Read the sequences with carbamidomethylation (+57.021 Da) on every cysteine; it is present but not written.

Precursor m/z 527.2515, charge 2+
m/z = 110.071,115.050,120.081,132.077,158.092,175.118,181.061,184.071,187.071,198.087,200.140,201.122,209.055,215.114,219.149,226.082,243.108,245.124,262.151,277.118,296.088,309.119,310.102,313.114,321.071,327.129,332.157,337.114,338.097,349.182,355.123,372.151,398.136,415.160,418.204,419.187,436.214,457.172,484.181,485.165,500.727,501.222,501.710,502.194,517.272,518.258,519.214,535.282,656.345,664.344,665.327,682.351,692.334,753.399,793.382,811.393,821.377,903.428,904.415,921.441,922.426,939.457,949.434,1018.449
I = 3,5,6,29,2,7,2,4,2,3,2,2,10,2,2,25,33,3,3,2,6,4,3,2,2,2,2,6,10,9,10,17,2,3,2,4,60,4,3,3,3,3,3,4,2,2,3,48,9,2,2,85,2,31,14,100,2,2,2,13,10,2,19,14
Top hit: NQEFVSSSR
Est. probability: 99%
Other candidates: -
Modified residues: none | Formula: C43H68N14O17 | Monoisotopic mass: 1052.4887 Da | Precursor error: -0.2 ppm | Explained intensity: 70% | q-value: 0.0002
What each peak is: y1 = 175.118; y2 = 262.151; y3 = 349.182; y4 = 436.214; y5 = 535.282; y6 = 682.351; y7 = 811.393; y8 = 939.457; b2 = 243.108; b3 = 372.151; b4 = 519.214; y1-NH3 = 158.092; y2-NH3 = 245.124; y3-NH3 = 332.157; y4-H2O = 418.204; y4-NH3 = 419.187; y5-H2O = 517.272; y5-NH3 = 518.258; y6-H2O = 664.344; y6-NH3 = 665.327; y7-H2O = 793.382; y8-H2O = 921.441; y8-NH3 = 922.426; b2-NH3 = 226.082; b3-NH3 = 355.123; b4-NH3 = 502.194; a2 = 215.114; internal EF = 277.118; imm. F = 120.081

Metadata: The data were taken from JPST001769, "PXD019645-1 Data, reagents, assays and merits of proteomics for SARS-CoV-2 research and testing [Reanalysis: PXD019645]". Digestion: trypsin. Recorded on Orbitrap Fusion Lumos.